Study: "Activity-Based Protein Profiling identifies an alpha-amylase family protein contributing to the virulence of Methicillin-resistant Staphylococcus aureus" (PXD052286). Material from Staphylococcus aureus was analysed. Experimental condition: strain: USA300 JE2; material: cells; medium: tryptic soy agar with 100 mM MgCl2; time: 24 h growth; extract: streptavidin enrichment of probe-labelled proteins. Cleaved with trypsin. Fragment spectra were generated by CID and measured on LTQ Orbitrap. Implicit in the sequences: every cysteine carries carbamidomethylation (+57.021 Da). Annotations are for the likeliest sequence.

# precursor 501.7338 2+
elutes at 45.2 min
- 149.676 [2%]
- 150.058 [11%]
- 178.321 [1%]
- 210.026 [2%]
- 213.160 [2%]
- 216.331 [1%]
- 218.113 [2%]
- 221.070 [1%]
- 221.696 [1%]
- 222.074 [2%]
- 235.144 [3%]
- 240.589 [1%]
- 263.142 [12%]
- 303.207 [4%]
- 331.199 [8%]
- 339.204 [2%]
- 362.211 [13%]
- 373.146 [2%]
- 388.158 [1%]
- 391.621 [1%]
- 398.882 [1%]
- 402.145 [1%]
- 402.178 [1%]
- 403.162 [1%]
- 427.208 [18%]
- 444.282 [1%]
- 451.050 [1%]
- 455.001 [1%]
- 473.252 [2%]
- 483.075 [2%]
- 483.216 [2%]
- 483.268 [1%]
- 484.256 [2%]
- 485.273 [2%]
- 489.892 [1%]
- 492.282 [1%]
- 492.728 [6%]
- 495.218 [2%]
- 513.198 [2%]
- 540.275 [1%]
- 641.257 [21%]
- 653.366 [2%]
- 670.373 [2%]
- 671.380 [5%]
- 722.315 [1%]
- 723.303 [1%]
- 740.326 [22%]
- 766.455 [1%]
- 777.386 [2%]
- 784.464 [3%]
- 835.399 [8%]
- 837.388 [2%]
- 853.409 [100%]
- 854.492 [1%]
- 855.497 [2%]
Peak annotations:
ion	m/z
y1	150.06
y2	263.14
y3	362.21
b4	513.20
b5	641.26
b6	740.33
b7	853.41
b6-18	722.32
b6-17	723.30
b7-18	835.40
p-18^2+	492.73
VI internal	213.16
Candidate peptides:
- YSFDQVIM: 95%
Modified residues: none
Formula: C46H67N9O14S
Mass error: +0.2 ppm
Explained intensity: 67%
Protein match: Probable malate:quinone oxidoreductase 2 (mqo2, P65424)
Location: 361-368
Organism: Staphylococcus aureus
Termini: one end was not made by the enzyme
Stretches of unproven order: Y1-D4